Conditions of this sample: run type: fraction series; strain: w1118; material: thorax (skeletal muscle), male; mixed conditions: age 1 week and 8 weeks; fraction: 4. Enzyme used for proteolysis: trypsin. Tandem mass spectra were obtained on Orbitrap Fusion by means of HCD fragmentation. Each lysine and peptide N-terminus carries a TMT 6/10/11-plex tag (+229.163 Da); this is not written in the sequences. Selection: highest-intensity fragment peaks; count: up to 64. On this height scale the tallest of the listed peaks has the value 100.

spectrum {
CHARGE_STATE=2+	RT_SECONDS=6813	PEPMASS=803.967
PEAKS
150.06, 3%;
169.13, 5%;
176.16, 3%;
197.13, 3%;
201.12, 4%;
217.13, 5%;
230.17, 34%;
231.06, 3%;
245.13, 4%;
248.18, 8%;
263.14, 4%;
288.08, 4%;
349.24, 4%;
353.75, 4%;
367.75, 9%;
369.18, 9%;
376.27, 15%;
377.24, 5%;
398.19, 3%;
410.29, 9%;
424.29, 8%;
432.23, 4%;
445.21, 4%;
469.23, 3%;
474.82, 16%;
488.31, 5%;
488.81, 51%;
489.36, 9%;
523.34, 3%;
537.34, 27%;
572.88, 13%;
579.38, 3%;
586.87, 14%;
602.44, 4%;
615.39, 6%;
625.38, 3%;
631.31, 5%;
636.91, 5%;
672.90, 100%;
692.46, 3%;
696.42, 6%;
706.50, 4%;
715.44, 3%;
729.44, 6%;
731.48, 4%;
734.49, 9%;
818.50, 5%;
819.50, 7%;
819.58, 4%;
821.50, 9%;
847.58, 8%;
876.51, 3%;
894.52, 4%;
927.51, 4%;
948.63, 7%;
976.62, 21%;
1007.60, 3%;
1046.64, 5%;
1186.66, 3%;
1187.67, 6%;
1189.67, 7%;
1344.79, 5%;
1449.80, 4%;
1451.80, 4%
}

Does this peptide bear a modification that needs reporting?
None.

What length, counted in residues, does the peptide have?
The peptide has 10 residues.

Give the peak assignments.
150.06 is y1 +M; 263.14 is y2 +L; 631.31 is y6; 377.24 is b1 +F; 734.49 is b2 +K; 847.58 is b3 +L; 976.62 is b4 +E; 537.34 is b5(2+) +P; 586.87 is b6(2+) +V; 615.39 is b7(2+) +G; 1344.79 is b8 +D; 672.90 is b8(2+); 729.44 is b9(2+) +L; 349.24 is a1; 706.50 is a2; 819.58 is a3; 948.63 is a4; 369.18 is int(PVGD); 230.17 is intact tag

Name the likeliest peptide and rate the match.
FKLEPVGDLM
P(correct): 99%

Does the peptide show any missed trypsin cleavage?
1; cleavage was missed after K2.

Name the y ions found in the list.
y1, y2 and y6.

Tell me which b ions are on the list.
b1, b2, b3, b4, b5, b6, b7, b8 and b9.